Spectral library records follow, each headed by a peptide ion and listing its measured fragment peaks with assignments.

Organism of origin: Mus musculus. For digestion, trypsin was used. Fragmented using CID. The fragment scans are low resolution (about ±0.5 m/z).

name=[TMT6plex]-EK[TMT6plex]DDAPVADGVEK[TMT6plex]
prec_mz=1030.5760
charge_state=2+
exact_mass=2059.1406
376.3 = 101 y1
473.8 = 22 y7++
505.2 = 81 y2
506.1 = 26 y2 isotope
661.3 = 803 y4
662.3 = 361 y4 isotope
663.2 = 25
700.4 = 41 b9++
701.0 = 58
713.6 = 24
716.4 = 45 b2
717.3 = 23 b2 isotope
776.3 = 58 y5
777.3 = 26 y5 isotope
831.3 = 294 b3
832.4 = 152 b3 isotope
833.5 = 30
843.3 = 75
847.2 = 53 y6
848.3 = 56
851.9 = 117 y12++
852.7 = 23
945.0 = 40
946.4 = 557 y7 or b4
947.3 = 571
948.4 = 62
952.1 = 134
953.4 = 81
954.3 = 32
1013.1 = 44
1016.2 = 20
1017.4 = 83 b5
1018.5 = 104
1022.0 = 394
1023.2 = 19
1043.5 = 74 y8
1044.5 = 91
1045.5 = 27
1096.5 = 19
1114.5 = 379 y9
1115.6 = 477
1116.7 = 28
1214.4 = 71
1229.6 = 102 y10
1230.7 = 197
1284.3 = 23
1285.4 = 25
1286.0 = 33
1345.7 = 23
1399.7 = 418 b9
1400.9 = 999
1556.8 = 71
1684.7 = 23 b12
1685.8 = 97
1686.8 = 18
1703.8 = 28
1813.9 = 24
1831.8 = 32
1885.8 = 19
1902.8 = 51
1903.8 = 87
1904.6 = 81
1905.8 = 71
1906.9 = 79
Estimated confidence: 99%

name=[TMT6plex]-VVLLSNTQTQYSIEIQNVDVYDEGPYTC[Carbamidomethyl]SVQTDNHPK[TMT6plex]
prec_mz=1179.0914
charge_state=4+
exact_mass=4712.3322
541.4 = 51 b3
584.4 = 51 y8++
648.6 = 61
654.3 = 91 b4
739.2 = 323 b11++
758.5 = 46 y11++
764.8 = 50
773.6 = 107
782.6 = 60
830.3 = 234
888.5 = 172 y13++
889.6 = 101
895.1 = 72
903.9 = 220
917.3 = 571 y14++
932.7 = 41 y22+++
959.9 = 57
960.6 = 79
970.6 = 38
981.8 = 183 y15++
1039.4 = 521 y16++
1073.0 = 59
1081.1 = 93 b17++
1082.0 = 80
1084.5 = 68 b8
1085.8 = 67
1111.6 = 40
1121.1 = 999
1130.7 = 806 b18++
1131.7 = 552
1170.4 = 84 y18++
1227.7 = 690 y19++
1228.8 = 604
1237.7 = 110 b20++ or y9-NH3
1238.5 = 71
1277.2 = 189 y20++
1278.2 = 167
1313.6 = 67 b10
1314.6 = 66 b10 isotope
1319.6 = 107 b21++ or y32-NH3+++
1326.3 = 45
1334.3 = 370 y21++
1335.3 = 251
1389.8 = 165
1390.8 = 117
1398.4 = 258 y22++
1399.4 = 273
1442.0 = 39
1455.2 = 245
1476.6 = 83 b11
1477.7 = 82 b11 isotope
1510.8 = 78
1519.4 = 184 y24++
1520.3 = 193
1576.0 = 40 y25++
1619.5 = 64 y26++
1620.4 = 69
1676.8 = 65 b13
1677.7 = 92
1701.6 = 54
1805.8 = 44
1806.8 = 50
1918.8 = 41
1919.8 = 62
Estimated confidence: 99%

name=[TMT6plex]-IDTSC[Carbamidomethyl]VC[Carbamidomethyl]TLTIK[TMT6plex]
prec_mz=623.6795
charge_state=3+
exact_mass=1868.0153
375.5 = 23
376.3 = 527 y1
377.3 = 94 y1 isotope
453.0 = 18
482.9 = 21
489.3 = 123 y2
490.2 = 30 y2 isotope
496.2 = 26
510.2 = 16
529.3 = 30
538.0 = 22
538.7 = 13
556.2 = 14
559.3 = 21 b3
571.4 = 18
572.3 = 14
574.9 = 36
579.0 = 14
580.5 = 32
581.6 = 25
582.6 = 19
583.2 = 20
584.2 = 33
585.6 = 16
587.4 = 131
588.8 = 77
590.2 = 158 y3
591.3 = 64 y3 isotope
592.4 = 17
597.7 = 46
600.1 = 61
601.1 = 22
603.0 = 64
606.3 = 83
607.1 = 34
607.8 = 24
609.2 = 48
610.8 = 27
611.9 = 90
613.2 = 20
615.0 = 94
617.0 = 15
617.8 = 377 precursor-H2O+++
631.5 = 203 b9-H2O++
640.2 = 66
641.0 = 55
646.9 = 13
653.6 = 13
668.4 = 21
674.0 = 19
682.0 = 88 b10-H2O++
686.9 = 23
688.0 = 14
690.1 = 18
691.1 = 284 b10++
699.1 = 20
719.2 = 39
723.6 = 18
725.2 = 19
730.4 = 18
733.1 = 17
738.5 = 999 b11-H2O++
747.1 = 114 b11++
748.0 = 189
Estimated confidence: 99%

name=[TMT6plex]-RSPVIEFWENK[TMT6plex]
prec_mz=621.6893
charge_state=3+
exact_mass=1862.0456
230.2 = 75
376.2 = 539 y1
377.2 = 105 y1 isotope
378.0 = 64
386.0 = 83 b1
391.8 = 95 b5++
394.7 = 111
447.3 = 257 b6-H2O++
456.4 = 612 b6++
473.2 = 91 b2
476.6 = 73 y5++
490.2 = 520 y2
491.2 = 157 y2 isotope
515.8 = 60
521.9 = 66
523.2 = 95
530.0 = 624 b7++
548.7 = 56
553.3 = 79 b3-NH3
558.5 = 66
584.4 = 58
586.7 = 438
587.9 = 55
595.5 = 230
596.4 = 82
598.0 = 385 y7++
600.1 = 103
601.2 = 387
602.4 = 152
604.6 = 457
606.6 = 145
607.6 = 84
608.7 = 68
609.4 = 83
610.1 = 58
610.8 = 65
612.7 = 170
613.4 = 135
614.1 = 67
615.0 = 78
615.9 = 904 precursor-H2O+++
619.2 = 89 y3
652.7 = 105
659.7 = 56
673.3 = 101
687.5 = 999 b9++
697.5 = 96
700.7 = 60
709.3 = 500
744.5 = 566 b10++
745.3 = 394
782.3 = 74 b5
805.2 = 228 y4
806.3 = 111 y4 isotope
818.0 = 56
853.1 = 100
854.2 = 186
854.9 = 95
911.2 = 96
912.3 = 67
952.2 = 105 y5
953.4 = 85
1058.3 = 120 b7
1059.6 = 114
Estimated confidence: 99%

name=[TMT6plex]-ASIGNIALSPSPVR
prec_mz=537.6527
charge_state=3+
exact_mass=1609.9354
278.2 = 42
321.7 = 36
332.0 = 27
371.1 = 27 y3
376.3 = 26
379.2 = 27
384.8 = 27
393.2 = 163 b6++
393.9 = 19
404.7 = 21
413.7 = 67
416.1 = 22
428.7 = 417 b7++
448.2 = 20
476.6 = 49
477.4 = 30
480.4 = 17
483.1 = 19
485.3 = 637 b8++
491.2 = 19
492.2 = 19
493.2 = 26
501.5 = 28
502.5 = 26
503.9 = 23
507.1 = 79
512.2 = 25
514.7 = 38
516.0 = 45
517.1 = 27
518.0 = 48
519.8 = 103 b9-H2O++
522.3 = 34
523.0 = 54
523.8 = 17
525.5 = 19
527.5 = 26
528.8 = 999 b9++
530.4 = 26
531.7 = 605 precursor-H2O+++
547.2 = 34
551.7 = 24
555.1 = 430 y5
556.0 = 111 y5 isotope
574.0 = 26
602.3 = 16
620.5 = 24
640.1 = 196
642.2 = 300 y6
643.2 = 62 y6 isotope
672.1 = 64 b5
687.1 = 17
699.2 = 17
737.2 = 17
739.0 = 19
755.2 = 175 y7
756.1 = 45 y7 isotope
760.4 = 64
785.1 = 40
826.2 = 87 y8
827.1 = 17 y8 isotope
828.2 = 17
856.2 = 44 b7
969.2 = 22
Estimated confidence: 99%